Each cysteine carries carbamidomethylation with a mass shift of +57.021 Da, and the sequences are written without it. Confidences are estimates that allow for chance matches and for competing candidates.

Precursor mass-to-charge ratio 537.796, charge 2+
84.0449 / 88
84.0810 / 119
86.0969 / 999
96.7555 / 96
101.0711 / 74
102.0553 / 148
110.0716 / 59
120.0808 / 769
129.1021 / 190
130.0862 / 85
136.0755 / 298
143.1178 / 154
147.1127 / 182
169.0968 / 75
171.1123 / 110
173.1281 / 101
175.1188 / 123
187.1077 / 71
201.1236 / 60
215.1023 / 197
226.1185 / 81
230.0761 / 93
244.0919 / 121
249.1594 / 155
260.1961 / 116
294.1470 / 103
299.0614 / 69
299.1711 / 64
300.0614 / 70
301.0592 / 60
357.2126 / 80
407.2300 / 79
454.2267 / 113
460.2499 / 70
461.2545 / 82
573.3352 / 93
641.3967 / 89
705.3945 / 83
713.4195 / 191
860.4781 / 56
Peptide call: VDFPQLDIK (almost certain)
Modifications: none
Calculated monoisotopic mass: 1073.5757 Da
Matched intensity: 58%
Cleavages seen: 4 of 8
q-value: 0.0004
Measured neutral mass: 1073.577 Da
Fragment assignments: 84.04 imm(Q-17), 84.08 imm(K-17), 86.10 imm(L/I), 101.07 imm(Q), 120.08 imm(F), 129.10 y1-18, 130.09 y1-17, 147.11 y1, 187.11 a2, 215.10 b2, 226.12 internal PQ, 260.20 y2, 357.21 y6^2, 454.23 internal PQLD, 713.42 y6, 860.48 y7

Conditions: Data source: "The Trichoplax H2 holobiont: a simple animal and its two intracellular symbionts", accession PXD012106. Species sampled: Trichoplax sp. H2. The protein sample was treated with trypsin for digestion. Fragmentation by HCD; spectra measured on Q Exactive.